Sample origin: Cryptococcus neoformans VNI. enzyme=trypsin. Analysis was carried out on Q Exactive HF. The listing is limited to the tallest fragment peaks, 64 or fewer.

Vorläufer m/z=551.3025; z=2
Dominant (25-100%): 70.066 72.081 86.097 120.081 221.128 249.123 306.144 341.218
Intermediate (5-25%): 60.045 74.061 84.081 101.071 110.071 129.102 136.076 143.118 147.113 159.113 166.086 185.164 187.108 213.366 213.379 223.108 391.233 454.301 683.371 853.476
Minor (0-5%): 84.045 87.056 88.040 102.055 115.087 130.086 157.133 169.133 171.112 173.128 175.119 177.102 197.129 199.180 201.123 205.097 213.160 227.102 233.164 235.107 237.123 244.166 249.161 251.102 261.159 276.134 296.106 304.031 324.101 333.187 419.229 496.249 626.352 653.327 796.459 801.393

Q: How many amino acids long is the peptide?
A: Its length is 11 residues.

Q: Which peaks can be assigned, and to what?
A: 147.113 y1+, 244.166 y2+, 341.218 y3+, 454.301 y4+, 626.352 y6+, 683.371 y7+, 796.459 y8+, 853.476 y9+, 249.123 b2+, 306.144 b3+, 419.229 b4+, 129.102 y1-H2O+, 130.086 y1-NH3+, 333.187 y7-H2O++, 74.061 a1+, 221.128 a2+, 391.233 a4+, 143.118 int. GI-CO, 171.112 int. GI, 177.102 int. FG-CO, 205.097 int. FG, 70.066 Imm-P, 84.081 Imm-K-NH3, 86.097 Imm-L/I, 88.040 Imm-D, 120.081 Imm-F

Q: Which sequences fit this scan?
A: TFGIGGDLPPK (prob. 99%)